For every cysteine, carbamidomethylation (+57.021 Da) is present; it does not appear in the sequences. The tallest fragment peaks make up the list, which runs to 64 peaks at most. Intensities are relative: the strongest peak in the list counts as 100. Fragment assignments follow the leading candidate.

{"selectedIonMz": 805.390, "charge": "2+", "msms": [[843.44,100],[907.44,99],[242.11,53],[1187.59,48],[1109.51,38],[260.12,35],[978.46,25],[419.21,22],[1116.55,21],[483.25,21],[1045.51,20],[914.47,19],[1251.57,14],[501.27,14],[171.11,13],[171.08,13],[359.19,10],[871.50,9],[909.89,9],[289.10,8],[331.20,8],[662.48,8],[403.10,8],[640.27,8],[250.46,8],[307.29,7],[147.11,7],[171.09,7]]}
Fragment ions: 171.08 b2-H2O | 171.11 internal AV | 242.11 b3-H2O | 260.12 b3 | 331.20 a4 | 359.19 b4 | 419.21 y3 | 483.25 b6-H2O | 501.27 b6 | 843.44 y7-CH4SO | 907.44 y7 | 914.47 y8-CH4SO | 978.46 y8 | 1045.51 y9-CH4SO | 1109.51 y9 | 1116.55 y10-CH4SO | 1187.59 y11-CH4SO | 1251.57 y11
First choice: TSAVAAMAPYEVPM[+15.9949]R (confidence 90%)
PTMs: oxidation on M14 | Bonds covered: 6 of 14 | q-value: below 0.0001 | Organism: Nitrososphaera viennensis | Precursor neutral mass: 1608.765 Da | Residues whose order the peaks leave open: T1-A3, P9-V12, P13-R15

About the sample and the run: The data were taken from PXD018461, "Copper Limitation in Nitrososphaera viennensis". Species: Nitrososphaera viennensis EN76. Conditions of this sample: strain: EN76; material: cells; treatment: copper limitation (TETA chelator); time: 13 days; extract: TRIzol protein extract. The peptides result from digestion with trypsin. MS/MS acquired on Q Exactive Plus. Processing: isotope clusters collapsed and converted to charge 1; other peaks left as measured.